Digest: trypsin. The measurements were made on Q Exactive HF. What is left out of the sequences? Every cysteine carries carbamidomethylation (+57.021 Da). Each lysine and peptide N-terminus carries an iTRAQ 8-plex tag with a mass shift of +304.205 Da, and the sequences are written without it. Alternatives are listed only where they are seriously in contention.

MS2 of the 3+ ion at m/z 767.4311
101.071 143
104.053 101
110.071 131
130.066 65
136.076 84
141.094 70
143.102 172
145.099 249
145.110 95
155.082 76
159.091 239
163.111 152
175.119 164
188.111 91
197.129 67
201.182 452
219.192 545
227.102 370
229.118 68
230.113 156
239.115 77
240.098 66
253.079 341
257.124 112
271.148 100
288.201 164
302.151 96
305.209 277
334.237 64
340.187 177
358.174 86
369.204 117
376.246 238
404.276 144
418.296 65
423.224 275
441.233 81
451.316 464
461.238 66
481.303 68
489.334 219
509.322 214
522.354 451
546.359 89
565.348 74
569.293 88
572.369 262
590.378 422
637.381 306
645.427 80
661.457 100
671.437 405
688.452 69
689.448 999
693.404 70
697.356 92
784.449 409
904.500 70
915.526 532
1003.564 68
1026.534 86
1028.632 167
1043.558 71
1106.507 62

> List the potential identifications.
ALTVPELTQQMFDAK
Confidence in the match: 99%
Could also be: none

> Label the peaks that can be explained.
101.071 imm. Q | 104.053 imm. M | 340.187 internal PEL | 358.174 internal TQQ | 376.246 b1 | 441.233 internal PELT | 451.316 y1 | 489.334 b2 | 522.354 y2 | 569.293 internal PELTQ | 572.369 b3-H2O | 590.378 b3 | 637.381 y3 | 661.457 a4 | 671.437 b4-H2O | 689.448 b4 | 784.449 y4 | 1026.534 y6-NH3 | 1028.632 b7 | 1043.558 y6

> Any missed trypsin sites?
No missed sites.

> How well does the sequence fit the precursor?
+0.3 ppm, based on a calculated m/z of 767.4309.